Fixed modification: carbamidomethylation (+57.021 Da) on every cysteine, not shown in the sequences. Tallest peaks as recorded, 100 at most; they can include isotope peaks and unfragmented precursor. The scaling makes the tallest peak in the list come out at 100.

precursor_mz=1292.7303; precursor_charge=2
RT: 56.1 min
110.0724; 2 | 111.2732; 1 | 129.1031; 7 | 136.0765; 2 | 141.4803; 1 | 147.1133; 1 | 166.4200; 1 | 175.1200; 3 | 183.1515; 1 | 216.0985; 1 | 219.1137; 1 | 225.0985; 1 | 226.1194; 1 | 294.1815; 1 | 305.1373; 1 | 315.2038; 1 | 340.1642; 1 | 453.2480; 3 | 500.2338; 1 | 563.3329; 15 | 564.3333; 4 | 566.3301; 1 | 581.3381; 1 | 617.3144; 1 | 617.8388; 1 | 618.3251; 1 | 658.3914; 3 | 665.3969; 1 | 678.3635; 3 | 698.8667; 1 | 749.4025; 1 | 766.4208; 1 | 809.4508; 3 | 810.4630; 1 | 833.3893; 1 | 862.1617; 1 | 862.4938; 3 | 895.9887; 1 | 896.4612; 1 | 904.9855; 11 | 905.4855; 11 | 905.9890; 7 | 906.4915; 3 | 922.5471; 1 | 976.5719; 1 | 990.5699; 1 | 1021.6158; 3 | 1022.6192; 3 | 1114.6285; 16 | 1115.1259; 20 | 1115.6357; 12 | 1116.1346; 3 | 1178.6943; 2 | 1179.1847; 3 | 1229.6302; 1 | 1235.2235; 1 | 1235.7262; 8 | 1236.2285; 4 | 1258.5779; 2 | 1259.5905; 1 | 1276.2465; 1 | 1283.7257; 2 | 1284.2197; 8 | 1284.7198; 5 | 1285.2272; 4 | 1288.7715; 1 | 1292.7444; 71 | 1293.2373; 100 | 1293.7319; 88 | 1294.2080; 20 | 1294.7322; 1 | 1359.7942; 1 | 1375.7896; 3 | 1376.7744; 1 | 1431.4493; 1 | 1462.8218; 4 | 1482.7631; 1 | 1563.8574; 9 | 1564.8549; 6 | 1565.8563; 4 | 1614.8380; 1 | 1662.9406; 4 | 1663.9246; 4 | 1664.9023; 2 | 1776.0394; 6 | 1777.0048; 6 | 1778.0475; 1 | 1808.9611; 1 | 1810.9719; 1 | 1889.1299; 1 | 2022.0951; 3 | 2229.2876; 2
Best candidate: DLKPQNILVTSSGQIKLADFGLAR [0.99]
Molecular formula: C115H194N32O35 | Calculated monoisotopic mass: 2583.4384 Da | Explained intensity: 76% | Taxon: Homo sapiens | Measured neutral mass: 2583.446 Da | Residues the ladder does not order: P4-N6, G13-I15, F20-A23
Peak annotations:
* 175.1200 = y1
* 226.1194 = internal PQ
* 340.1642 = internal PQN
* 453.2480 = internal PQNI
* 563.3329 = y5
* 564.3333 = y5 iso1
* 678.3635 = y6
* 749.4025 = y7
* 809.4508 = b7
* 862.4938 = y8
* 922.5471 = b8
* 990.5699 = y9
* 1021.6158 = b9
* 1022.6192 = b9 iso1
* 1114.6285 = y21(2+)
* 1115.1259 = y21(2+) iso1
* 1115.6357 = y21(2+) iso2
* 1116.1346 = y21(2+) iso3
* 1178.6943 = y22(2+)
* 1235.2235 = y23(2+)
* 1283.7257 = p-H2O(2+)
* 1284.2197 = p-NH3(2+)
* 1284.7198 = p-NH3(2+) iso1
* 1285.2272 = p-NH3(2+) iso2
* 1288.7715 = y12
* 1292.7444 = p(2+)
* 1293.2373 = p(2+) iso1
* 1293.7319 = p(2+) iso2
* 1375.7896 = y13
* 1462.8218 = y14
* 1563.8574 = y15
* 1564.8549 = y15 iso1
* 1565.8563 = y15 iso2
* 1662.9406 = y16
* 1776.0394 = y17
* 1889.1299 = y18
* 2022.0951 = b19

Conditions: This one is from Homo sapiens. Peptides were produced with trypsin as the protease. Fragmentation | HCD.